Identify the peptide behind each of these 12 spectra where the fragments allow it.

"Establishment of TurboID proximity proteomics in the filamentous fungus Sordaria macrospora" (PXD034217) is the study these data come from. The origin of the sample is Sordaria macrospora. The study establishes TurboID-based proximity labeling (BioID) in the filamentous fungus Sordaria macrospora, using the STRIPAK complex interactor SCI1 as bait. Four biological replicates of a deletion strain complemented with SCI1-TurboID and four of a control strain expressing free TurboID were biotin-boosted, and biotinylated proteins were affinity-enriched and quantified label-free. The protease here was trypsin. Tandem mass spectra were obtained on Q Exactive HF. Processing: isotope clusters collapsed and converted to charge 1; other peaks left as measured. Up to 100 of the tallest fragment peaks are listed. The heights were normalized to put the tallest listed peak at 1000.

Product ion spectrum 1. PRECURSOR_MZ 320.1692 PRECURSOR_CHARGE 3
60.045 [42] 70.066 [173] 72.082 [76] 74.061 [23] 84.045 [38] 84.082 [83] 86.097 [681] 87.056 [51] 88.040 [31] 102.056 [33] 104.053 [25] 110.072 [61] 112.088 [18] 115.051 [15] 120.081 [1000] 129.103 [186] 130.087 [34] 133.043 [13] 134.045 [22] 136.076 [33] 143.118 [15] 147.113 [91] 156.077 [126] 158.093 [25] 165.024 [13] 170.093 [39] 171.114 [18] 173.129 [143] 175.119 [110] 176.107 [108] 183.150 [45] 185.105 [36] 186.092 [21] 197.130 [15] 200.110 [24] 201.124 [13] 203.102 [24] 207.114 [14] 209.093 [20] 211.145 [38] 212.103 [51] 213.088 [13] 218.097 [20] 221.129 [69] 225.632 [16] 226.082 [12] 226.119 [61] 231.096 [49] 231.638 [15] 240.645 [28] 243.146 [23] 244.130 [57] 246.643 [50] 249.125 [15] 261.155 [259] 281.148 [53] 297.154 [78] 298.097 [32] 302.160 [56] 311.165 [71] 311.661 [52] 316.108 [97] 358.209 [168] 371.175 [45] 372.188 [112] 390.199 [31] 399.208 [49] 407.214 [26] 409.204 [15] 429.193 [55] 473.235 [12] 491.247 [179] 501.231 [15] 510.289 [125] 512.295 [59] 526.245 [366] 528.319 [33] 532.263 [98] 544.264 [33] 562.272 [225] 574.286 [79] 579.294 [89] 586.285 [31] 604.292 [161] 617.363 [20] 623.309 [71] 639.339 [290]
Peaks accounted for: no ion series assigned
Interpretation: unassigned

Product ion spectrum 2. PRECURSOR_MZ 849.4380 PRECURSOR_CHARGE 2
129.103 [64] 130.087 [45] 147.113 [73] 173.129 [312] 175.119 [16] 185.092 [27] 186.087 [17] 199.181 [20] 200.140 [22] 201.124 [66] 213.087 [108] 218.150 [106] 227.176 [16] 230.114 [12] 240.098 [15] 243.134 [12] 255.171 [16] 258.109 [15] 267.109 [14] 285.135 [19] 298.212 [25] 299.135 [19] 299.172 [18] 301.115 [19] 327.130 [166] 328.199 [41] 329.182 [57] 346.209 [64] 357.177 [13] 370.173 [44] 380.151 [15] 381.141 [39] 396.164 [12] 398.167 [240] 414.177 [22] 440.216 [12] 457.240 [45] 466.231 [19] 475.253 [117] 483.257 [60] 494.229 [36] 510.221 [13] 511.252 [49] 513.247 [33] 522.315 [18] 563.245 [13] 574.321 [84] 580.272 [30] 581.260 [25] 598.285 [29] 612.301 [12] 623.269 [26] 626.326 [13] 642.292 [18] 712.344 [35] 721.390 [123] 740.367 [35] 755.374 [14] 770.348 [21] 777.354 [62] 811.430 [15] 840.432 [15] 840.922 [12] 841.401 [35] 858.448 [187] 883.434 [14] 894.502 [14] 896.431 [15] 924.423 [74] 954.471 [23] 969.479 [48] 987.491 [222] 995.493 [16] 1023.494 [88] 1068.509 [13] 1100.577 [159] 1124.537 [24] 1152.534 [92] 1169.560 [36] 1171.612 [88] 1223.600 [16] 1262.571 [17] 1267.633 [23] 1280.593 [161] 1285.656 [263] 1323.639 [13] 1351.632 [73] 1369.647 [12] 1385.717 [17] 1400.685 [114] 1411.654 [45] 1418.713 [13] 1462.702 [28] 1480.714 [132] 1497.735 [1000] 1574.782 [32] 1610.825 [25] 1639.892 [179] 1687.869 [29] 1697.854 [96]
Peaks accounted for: 129.103 (y1-H2O), 130.087 (y1-NH3), 147.113 (y1), 173.129 (a2), 185.092 (PD-CO internal), 186.087 (NA internal), 200.140 (y2-H2O), 201.124 (b2), 213.087 (PD internal), 218.150 (y2), 230.114 (EQ-CO internal), 240.098 (EQ-H2O internal), 243.134 (IE internal), 258.109 (EQ internal), 267.109 (EH internal), 285.135 (HF internal), 299.172 (NAI internal), 301.115 (DNA internal), 327.130 (PDN internal), 328.199 (y3-H2O), 329.182 (y3-NH3), 346.209 (y3), 357.177 (VEQ internal), 396.164 (EHF-H2O internal), 398.167 (PDNA internal), 414.177 (EHF internal), 440.216 (LPDN internal), 457.240 (y4-H2O), 475.253 (y4), 510.221 (b5-NH3), 511.252 (PDNAI internal), 513.247 (EHFV internal), 574.321 (y5), 580.272 (b6-H2O), 581.260 (b6-NH3), 598.285 (b6), 612.301 (b11(2+)), 721.390 (y6), 740.367 (y13-H2O(2+)), 840.432 (p-H2O(2+)), 840.922 (p-NH3(2+)), 858.448 (y7), 969.479 (y8-H2O), 987.491 (y8), 1100.577 (y9), 1124.537 (b10), 1171.612 (y10), 1223.600 (b11), 1285.656 (y11), 1400.685 (y12), 1462.702 (b13-H2O), 1480.714 (b13), 1497.735 (y13), 1610.825 (y14), 1697.854 (p)
Interpretation: SLPDNAIEHFVEQAK - 90%

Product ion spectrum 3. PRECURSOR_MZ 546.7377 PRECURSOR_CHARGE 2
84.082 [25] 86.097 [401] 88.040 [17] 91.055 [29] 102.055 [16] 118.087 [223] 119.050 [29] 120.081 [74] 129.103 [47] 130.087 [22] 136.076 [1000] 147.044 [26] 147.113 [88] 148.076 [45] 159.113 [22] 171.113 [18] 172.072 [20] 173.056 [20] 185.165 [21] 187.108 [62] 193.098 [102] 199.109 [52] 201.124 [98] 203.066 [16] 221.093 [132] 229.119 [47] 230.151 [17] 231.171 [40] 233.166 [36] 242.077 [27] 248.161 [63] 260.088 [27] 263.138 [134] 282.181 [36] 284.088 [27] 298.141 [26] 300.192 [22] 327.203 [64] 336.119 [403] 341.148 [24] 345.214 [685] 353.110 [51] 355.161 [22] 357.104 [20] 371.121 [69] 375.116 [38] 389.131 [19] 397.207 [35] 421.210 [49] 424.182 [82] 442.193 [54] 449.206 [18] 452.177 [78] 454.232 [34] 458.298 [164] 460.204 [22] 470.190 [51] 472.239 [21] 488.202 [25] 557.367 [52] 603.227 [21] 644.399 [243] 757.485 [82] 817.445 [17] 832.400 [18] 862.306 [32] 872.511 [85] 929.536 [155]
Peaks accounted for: 86.097 (Imm-L/I), 88.040 (Imm-D), 102.055 (a1), 118.087 (y1), 231.171 (y2), 284.088 (b3-H2O), 371.121 (b4-H2O), 389.131 (b4), 460.204 (a5), 470.190 (b5-H2O), 472.239 (y5-H2O), 488.202 (b5), 603.227 (b6), 862.306 (b9)
Interpretation: EGDSVDGSDLV - 85%

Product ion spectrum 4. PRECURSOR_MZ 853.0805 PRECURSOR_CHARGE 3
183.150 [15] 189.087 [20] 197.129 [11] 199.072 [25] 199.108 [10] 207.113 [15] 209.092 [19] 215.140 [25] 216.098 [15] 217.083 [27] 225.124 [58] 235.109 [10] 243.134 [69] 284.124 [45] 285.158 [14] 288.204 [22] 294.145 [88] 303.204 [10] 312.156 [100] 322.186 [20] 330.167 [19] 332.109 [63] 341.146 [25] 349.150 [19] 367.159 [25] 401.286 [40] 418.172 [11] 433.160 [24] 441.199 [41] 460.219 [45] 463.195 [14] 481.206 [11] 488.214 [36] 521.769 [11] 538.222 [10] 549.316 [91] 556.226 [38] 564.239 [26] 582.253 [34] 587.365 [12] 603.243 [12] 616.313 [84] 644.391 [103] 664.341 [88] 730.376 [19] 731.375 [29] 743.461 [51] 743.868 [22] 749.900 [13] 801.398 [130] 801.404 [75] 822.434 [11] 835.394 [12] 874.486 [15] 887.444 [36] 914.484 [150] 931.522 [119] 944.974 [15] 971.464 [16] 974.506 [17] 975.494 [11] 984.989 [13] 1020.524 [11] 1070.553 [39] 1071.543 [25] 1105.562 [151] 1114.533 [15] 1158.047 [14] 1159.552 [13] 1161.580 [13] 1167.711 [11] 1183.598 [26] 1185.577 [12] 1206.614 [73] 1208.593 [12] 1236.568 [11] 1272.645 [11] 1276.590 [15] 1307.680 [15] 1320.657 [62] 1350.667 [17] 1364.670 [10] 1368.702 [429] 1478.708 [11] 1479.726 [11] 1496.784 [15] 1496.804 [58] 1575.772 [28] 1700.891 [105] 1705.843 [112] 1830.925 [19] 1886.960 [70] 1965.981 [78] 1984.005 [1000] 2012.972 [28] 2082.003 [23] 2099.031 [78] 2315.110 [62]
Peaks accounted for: 189.087 (TS internal), 199.072 (SE-H2O internal), 215.140 (a2), 217.083 (SE internal), 225.124 (b2-H2O), 243.134 (b2), 284.124 (PGE internal), 312.156 (b3-H2O), 322.186 (y2), 330.167 (b3), 332.109 (SED internal), 341.146 (PGEG internal), 433.160 (TSED internal), 441.199 (b4-H2O), 488.214 (PGEGF internal), 549.316 (y4), 556.226 (b5-H2O), 616.313 (PGEGFK internal), 664.341 (y5), 801.398 (y6), 822.434 (y14(2+)), 914.484 (y7), 1114.533 (y20(2+)), 1158.047 (y21(2+)), 1208.593 (y22(2+)), 1368.702 (y12), 1496.804 (y13), 1700.891 (y15), 1886.960 (y17), 1965.981 (y18-H2O), 1984.005 (y18), 2082.003 (y19-NH3), 2099.031 (y19), 2315.110 (y21)
Interpretation: (+27.99)-ITSEDPGEGFKPSNGVLHDLNFR - 60%; or IT(+27.99)SEDPGEGFKPSNGVLHDLNFR - 25%

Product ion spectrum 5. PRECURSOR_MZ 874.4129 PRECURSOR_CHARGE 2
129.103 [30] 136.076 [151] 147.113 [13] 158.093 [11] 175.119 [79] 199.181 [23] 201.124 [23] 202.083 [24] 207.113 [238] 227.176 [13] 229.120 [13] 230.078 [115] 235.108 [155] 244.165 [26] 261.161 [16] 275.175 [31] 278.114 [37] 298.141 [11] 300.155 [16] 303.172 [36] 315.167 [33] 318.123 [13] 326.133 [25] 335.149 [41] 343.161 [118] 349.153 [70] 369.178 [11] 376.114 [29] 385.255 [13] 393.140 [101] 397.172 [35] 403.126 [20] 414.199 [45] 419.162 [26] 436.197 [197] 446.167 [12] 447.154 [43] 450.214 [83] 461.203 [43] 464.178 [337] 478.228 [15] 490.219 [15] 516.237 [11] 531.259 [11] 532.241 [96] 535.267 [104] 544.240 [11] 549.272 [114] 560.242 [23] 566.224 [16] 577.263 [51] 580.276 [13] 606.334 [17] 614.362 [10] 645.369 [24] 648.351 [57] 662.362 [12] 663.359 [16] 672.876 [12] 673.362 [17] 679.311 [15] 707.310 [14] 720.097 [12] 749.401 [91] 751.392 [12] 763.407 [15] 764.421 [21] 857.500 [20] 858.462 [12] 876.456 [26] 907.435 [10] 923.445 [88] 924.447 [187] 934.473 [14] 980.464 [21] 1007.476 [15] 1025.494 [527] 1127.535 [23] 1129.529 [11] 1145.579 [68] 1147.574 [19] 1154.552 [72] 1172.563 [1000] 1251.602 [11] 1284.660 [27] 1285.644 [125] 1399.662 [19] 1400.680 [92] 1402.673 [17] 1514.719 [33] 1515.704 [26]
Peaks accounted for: 136.076 (Imm-Y), 158.093 (y1-NH3), 175.119 (y1), 207.113 (a2), 235.108 (b2), 318.123 (y2-NH3), 335.149 (y2), 343.161 (NDI internal), 349.153 (b3), 393.140 (YND internal), 436.197 (y3), 446.167 (b4-H2O), 447.154 (b4-NH3), 464.178 (b4), 535.267 (y4), 560.242 (b5-NH3), 577.263 (b5), 648.351 (y5), 707.310 (b6-NH3), 749.401 (y6), 923.445 (y7), 1007.476 (y8-NH3), 1399.662 (y11)
Interpretation: AYNDIFTC(+71.04)TLVTC(+57.02)R - 90%

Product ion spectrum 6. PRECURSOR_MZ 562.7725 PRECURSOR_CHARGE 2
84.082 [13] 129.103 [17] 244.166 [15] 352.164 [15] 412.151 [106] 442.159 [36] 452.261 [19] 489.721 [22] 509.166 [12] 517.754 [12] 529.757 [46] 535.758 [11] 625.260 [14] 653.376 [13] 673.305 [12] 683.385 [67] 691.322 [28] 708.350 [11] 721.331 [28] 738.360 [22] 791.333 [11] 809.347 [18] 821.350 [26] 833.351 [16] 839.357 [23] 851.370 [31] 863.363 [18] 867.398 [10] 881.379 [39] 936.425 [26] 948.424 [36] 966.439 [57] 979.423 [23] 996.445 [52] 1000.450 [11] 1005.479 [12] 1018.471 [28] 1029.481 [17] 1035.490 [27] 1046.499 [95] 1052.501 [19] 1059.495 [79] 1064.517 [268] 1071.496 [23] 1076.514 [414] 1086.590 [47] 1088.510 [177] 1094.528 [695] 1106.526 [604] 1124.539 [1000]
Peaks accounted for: no ion series assigned
Interpretation: unknown

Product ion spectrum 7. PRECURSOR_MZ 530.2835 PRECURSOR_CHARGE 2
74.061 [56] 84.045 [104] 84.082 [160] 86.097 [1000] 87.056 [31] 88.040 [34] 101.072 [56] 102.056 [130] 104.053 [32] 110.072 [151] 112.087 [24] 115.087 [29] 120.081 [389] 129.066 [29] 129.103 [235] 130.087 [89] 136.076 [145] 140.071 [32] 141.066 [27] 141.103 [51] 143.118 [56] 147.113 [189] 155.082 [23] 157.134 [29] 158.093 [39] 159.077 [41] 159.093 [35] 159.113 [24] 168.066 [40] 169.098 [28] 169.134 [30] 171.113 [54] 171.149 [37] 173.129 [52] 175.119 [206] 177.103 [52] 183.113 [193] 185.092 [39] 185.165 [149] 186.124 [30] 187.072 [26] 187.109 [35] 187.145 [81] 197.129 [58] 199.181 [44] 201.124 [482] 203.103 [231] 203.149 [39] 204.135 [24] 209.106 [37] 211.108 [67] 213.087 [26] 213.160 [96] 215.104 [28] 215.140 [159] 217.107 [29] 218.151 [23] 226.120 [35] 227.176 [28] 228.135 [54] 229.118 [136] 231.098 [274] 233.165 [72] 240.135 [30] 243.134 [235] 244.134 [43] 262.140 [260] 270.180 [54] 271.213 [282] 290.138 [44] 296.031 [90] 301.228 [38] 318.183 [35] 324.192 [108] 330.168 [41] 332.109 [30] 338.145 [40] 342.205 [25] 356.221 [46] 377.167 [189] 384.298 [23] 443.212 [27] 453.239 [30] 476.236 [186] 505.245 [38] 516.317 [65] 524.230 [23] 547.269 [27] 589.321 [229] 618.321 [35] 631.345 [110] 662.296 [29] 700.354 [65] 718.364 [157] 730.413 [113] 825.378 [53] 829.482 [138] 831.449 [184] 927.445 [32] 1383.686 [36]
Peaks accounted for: 84.045 (Imm-E-H2O), 84.082 (Imm-K-NH3), 86.097 (Imm-L/I), 88.040 (Imm-D), 102.056 (a1), 129.103 (y1-H2O), 130.087 (y1-NH3), 147.113 (y1), 201.124 (a2), 211.108 (b2-H2O), 229.118 (b2), 262.140 (y2), 324.192 (b3-H2O), 342.205 (b3), 356.221 (LEI internal), 377.167 (y3), 443.212 (IVDD internal), 453.239 (b4-H2O), 476.236 (y4), 589.321 (y5), 700.354 (y6-H2O), 718.364 (y6), 831.449 (y7)
Interpretation: EVLEIVDDK - 99%

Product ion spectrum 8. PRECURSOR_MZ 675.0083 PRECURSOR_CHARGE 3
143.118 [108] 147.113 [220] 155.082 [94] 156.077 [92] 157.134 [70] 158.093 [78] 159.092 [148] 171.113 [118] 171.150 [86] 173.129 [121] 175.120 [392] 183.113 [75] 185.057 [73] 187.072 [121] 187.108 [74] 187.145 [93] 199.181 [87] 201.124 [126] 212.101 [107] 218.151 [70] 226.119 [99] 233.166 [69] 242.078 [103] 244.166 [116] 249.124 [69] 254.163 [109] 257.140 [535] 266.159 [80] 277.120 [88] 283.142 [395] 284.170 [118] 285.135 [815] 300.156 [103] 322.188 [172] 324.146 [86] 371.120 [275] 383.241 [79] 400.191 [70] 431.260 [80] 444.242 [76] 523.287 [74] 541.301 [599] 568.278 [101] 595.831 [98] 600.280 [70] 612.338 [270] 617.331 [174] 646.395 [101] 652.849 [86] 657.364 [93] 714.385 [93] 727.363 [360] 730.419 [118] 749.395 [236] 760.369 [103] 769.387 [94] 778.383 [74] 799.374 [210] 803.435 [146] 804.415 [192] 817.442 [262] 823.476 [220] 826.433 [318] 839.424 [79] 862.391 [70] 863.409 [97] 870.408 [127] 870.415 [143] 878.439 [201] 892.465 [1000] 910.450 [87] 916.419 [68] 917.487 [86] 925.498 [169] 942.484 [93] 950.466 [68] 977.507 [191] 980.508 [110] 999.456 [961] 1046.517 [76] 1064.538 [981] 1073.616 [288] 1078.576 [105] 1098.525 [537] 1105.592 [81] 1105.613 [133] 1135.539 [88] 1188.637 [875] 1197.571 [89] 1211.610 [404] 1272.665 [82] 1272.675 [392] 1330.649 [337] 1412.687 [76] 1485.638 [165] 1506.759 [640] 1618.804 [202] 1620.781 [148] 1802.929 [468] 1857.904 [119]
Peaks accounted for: 147.113 (y1), 254.163 (b2), 300.156 (AEV internal), 400.191 (b7(2+)), 444.242 (y4), 523.287 (y5-H2O), 541.301 (y5), 612.338 (y6), 727.363 (y7), 799.374 (b7), 826.433 (y8), 870.408 (b8), 925.498 (y9), 999.456 (b9), 1098.525 (b10)
Interpretation: PRPGFEDAEVVVDAPPAEK - 98%

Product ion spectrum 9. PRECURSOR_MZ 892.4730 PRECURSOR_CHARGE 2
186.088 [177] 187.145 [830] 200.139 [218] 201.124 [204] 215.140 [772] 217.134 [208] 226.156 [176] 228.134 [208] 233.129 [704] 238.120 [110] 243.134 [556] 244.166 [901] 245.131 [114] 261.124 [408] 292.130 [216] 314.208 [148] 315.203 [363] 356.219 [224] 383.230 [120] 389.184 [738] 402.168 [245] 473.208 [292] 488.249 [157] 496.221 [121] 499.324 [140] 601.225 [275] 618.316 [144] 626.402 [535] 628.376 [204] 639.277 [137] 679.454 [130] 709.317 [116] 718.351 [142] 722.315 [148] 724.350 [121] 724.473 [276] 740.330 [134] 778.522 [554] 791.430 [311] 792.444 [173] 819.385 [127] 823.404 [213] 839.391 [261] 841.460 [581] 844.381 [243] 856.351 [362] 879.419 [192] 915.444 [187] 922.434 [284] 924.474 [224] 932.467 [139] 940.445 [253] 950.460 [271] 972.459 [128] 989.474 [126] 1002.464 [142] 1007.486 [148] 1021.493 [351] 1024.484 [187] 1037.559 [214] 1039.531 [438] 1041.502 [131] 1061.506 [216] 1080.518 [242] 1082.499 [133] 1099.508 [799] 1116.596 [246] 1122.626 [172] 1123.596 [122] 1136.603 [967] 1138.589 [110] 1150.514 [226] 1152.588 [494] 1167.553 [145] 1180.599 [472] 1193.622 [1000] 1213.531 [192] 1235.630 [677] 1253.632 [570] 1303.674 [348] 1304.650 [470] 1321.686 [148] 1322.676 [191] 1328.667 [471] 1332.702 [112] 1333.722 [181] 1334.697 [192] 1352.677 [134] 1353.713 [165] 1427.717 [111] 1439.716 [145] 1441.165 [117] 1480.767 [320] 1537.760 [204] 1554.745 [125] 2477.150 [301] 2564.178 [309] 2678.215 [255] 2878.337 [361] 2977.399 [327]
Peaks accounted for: 215.140 (a2), 243.134 (b2), 356.219 (b3), 626.402 (y5), 1328.667 (y11), 1427.717 (y12), 1480.767 (b13)
Interpretation: IEIVDC(+57.02)ADQLPLLQR via the M+1 peak - 55%

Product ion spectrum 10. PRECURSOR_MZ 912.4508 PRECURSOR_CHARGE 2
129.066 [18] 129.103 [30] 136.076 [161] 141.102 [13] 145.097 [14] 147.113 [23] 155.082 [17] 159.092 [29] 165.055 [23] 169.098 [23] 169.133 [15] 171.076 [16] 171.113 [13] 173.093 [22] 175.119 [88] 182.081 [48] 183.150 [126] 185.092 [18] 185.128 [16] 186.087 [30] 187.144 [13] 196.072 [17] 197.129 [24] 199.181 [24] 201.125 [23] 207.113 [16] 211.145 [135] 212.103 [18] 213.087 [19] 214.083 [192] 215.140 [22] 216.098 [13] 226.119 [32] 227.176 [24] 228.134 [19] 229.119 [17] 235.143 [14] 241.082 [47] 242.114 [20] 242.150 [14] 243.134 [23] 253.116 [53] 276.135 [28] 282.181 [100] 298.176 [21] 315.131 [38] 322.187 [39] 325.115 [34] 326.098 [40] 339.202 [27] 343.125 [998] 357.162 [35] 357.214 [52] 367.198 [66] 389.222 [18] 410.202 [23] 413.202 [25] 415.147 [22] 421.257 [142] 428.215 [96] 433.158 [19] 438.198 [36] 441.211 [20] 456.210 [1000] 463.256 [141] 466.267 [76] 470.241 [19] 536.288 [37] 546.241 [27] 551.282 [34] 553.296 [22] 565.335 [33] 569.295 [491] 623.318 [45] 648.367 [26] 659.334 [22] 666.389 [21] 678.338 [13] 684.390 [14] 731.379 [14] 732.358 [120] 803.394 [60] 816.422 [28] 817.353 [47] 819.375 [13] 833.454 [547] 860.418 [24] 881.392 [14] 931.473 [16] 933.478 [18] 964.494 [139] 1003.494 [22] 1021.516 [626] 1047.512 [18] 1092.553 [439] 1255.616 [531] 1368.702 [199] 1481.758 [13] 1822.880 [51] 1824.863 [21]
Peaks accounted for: 129.066 (AG internal), 136.076 (Imm-Y), 175.119 (y1), 183.150 (PI-CO internal), 186.087 (a2), 196.072 (b2-H2O), 199.181 (LL-CO internal), 201.125 (IS internal), 211.145 (PI internal), 214.083 (b2), 215.140 (EL-CO internal), 227.176 (LL internal), 243.134 (EL internal), 298.176 (PIS internal), 315.131 (a3), 322.187 (y2), 325.115 (b3-H2O), 326.098 (b3-NH3), 343.125 (b3), 357.162 (AGMP internal), 413.202 (PISD internal), 421.257 (y3), 428.215 (a4), 438.198 (b4-H2O), 456.210 (b4), 536.288 (y4), 551.282 (b5-H2O), 569.295 (b5), 623.318 (y5), 732.358 (b6), 803.394 (b7), 816.422 (y7-NH3), 833.454 (y7), 860.418 (b8), 964.494 (y8), 1021.516 (y9), 1092.553 (y10), 1255.616 (y11), 1368.702 (y12)
Interpretation: (+27.99)-GQELLYAGMPISDVFR - 90%

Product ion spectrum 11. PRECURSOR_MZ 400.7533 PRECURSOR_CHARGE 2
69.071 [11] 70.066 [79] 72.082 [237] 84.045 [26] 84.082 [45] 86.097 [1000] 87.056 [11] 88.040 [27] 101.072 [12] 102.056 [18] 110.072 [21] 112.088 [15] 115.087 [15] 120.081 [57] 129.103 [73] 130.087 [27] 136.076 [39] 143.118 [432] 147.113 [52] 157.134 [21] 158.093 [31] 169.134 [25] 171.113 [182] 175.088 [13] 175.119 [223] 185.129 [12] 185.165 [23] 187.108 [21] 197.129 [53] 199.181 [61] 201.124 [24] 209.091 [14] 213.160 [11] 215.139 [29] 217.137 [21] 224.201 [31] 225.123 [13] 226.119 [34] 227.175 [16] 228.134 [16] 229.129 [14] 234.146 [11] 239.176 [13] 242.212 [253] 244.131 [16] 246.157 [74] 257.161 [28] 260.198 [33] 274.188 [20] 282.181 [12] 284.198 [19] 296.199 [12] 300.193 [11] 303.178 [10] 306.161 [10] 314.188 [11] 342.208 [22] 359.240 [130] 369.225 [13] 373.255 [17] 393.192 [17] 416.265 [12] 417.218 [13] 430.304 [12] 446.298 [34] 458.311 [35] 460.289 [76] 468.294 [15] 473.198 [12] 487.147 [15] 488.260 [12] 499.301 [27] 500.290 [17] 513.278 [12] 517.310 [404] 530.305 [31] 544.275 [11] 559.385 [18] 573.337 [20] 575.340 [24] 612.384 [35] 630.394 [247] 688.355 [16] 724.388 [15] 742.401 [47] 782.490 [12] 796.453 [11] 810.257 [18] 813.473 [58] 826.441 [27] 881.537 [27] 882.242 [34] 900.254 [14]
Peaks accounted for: 72.082 (Imm-V), 86.097 (Imm-L/I), 112.088 (Imm-R-NH3), 143.118 (a2), 158.093 (y1-NH3), 171.113 (b2), 175.119 (y1), 187.108 (SV internal), 199.181 (LL-CO internal), 226.119 (GSV-H2O internal), 227.175 (LL internal), 244.131 (GSV internal), 257.161 (y2-NH3), 274.188 (y2), 284.198 (b3), 373.255 (y3), 460.289 (y4), 499.301 (y5-H2O), 517.310 (y5), 612.384 (y6-H2O), 630.394 (y6)
Interpretation: GLLGSVVR - 99%

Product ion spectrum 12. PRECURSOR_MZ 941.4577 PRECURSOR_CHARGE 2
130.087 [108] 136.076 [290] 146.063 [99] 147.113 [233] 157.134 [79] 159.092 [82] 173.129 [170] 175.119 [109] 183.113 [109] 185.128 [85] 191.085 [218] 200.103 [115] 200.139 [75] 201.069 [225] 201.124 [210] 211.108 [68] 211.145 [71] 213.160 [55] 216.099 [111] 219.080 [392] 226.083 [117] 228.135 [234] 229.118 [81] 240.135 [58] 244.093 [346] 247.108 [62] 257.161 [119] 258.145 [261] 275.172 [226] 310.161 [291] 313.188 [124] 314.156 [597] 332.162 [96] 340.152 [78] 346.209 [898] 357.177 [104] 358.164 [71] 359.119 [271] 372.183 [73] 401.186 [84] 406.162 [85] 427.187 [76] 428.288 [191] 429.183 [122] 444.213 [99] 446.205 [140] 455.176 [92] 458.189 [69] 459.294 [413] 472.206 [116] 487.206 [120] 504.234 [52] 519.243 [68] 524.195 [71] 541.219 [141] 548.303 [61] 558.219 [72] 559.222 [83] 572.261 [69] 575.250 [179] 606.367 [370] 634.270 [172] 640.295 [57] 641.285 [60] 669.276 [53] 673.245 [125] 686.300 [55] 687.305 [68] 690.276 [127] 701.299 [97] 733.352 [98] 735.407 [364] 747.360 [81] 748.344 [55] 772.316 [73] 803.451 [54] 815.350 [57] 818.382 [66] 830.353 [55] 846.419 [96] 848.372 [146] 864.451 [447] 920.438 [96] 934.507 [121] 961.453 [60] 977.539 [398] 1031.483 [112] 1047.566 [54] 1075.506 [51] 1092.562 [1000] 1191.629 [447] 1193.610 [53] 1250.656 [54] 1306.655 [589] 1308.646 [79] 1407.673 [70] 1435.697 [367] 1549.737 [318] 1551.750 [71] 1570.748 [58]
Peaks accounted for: 130.087 (y1-NH3), 147.113 (y1), 157.134 (IA-CO internal), 173.129 (SL-CO internal), 183.113 (SL-H2O internal), 185.128 (IA internal), 191.085 (a2), 200.103 (AQ internal), 200.139 (LN-CO internal), 201.069 (b2-H2O), 201.124 (SL internal), 216.099 (NE-CO internal), 219.080 (b2), 226.083 (NE-H2O internal), 228.135 (LN internal), 229.118 (DL internal), 244.093 (NE internal), 257.161 (y2-H2O), 258.145 (y2-NH3), 275.172 (y2), 313.188 (IAQ internal), 314.156 (b3-H2O), 332.162 (b3), 340.152 (DLE-H2O internal), 346.209 (y3), 357.177 (LNE internal), 358.164 (DLE internal), 359.119 (NED internal), 406.162 (EEF internal), 429.183 (b4-NH3), 444.213 (SLNE internal), 446.205 (b4), 458.189 (NEDV internal), 459.294 (y4), 472.206 (LNED internal), 487.206 (DLEE internal), 519.243 (LEEF internal), 558.219 (b5-NH3), 559.222 (b5-NH3 iso1), 575.250 (b5), 606.367 (y5), 673.245 (b6-NH3), 690.276 (b6), 735.407 (y6), 772.316 (b7-NH3), 864.451 (y7), 977.539 (y8), 1092.562 (y9), 1191.629 (y10), 1306.655 (y11), 1435.697 (y12), 1549.737 (y13)
Interpretation: MSLNEDVDLEEFIAQK via the M+1 peak - 99%